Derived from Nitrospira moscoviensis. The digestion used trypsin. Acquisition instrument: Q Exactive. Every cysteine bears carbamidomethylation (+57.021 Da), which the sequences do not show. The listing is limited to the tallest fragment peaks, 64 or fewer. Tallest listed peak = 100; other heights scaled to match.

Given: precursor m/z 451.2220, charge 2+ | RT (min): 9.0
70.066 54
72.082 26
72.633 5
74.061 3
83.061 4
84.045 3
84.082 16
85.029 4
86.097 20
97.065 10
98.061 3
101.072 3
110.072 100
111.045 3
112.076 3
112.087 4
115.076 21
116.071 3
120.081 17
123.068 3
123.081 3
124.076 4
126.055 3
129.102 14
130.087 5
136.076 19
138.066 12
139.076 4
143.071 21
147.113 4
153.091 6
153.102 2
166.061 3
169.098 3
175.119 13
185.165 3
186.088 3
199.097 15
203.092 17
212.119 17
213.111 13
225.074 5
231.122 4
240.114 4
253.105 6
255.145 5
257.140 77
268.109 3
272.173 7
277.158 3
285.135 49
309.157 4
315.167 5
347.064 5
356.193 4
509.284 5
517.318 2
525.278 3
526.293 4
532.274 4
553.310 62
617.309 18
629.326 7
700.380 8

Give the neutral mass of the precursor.
A neutral mass of 900.429 Da follows from (m/z − 1.00728) × 2.

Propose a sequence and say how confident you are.
HFPM[+15.9949]TPR
Chance of being right: 90%

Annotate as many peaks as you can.
70.066 imm P | 74.061 imm T | 110.072 imm H | 112.087 imm R-NH3 | 120.081 imm F | 175.119 y1 | 255.145 y2-NH3 | 257.140 a2 | 272.173 y2 | 277.158 y5-CH4SO²⁺ | 285.135 b2 | 309.157 y5²⁺ | 356.193 y3-NH3 | 553.310 y5-CH4SO | 617.309 y5 | 700.380 y6-CH4SO

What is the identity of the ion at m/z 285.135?
Peak m/z 285.135 -> b2: the first 2 residues (HF), charge 1+.

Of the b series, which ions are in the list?
b2.

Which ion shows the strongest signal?
The peak at m/z 110.072 belongs to imm H, i.e. the immonium ion of histidine.

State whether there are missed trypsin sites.
Zero.